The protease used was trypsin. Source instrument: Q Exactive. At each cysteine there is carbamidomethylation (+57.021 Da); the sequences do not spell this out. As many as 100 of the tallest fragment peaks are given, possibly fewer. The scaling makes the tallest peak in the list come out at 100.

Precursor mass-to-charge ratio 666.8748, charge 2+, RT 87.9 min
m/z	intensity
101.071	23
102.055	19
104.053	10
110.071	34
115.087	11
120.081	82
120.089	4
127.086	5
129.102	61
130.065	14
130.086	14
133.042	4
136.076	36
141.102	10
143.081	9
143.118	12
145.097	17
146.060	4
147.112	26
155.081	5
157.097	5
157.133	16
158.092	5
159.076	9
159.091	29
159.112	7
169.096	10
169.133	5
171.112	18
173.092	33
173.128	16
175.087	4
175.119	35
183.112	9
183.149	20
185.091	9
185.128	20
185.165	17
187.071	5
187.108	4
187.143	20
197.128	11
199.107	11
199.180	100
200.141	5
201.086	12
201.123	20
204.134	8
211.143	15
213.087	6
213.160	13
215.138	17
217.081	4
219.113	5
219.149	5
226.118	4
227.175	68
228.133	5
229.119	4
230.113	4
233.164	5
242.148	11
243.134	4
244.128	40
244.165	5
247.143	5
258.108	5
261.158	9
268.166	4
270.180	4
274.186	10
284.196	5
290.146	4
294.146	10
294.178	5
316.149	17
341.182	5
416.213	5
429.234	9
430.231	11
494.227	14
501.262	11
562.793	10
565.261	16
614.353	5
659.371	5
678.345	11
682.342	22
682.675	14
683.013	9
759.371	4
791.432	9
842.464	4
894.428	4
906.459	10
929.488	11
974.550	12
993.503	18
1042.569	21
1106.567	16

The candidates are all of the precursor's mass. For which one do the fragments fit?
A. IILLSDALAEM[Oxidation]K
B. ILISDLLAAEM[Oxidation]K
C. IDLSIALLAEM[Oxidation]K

The answer is B. Match counts for b and y ions: 7 for A, 10 for B and 6 for C.

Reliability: 0.99
Interpreted peaks:
- 147.112: y1 +K
- 294.146: y2 +M[Oxidation]
- 494.227: y4 +AE
- 565.261: y5 +A
- 678.345: y6 +L
- 791.432: y7 +L
- 906.459: y8 +D
- 993.503: y9 +S
- 1106.567: y10 +I
- 227.175: b2 +IL
- 129.102: y1-H2O
- 130.086: y1-NH3
- 430.231: y4-CH4SO
- 501.262: y5-CH4SO
- 614.353: y6-CH4SO
- 842.464: y8-CH4SO
- 929.488: y9-CH4SO
- 1042.569: y10-CH4SO
- 199.180: a2
- 316.149: int. ISD
- 429.234: int. LISD
- 102.055: immonium E
- 104.053: immonium M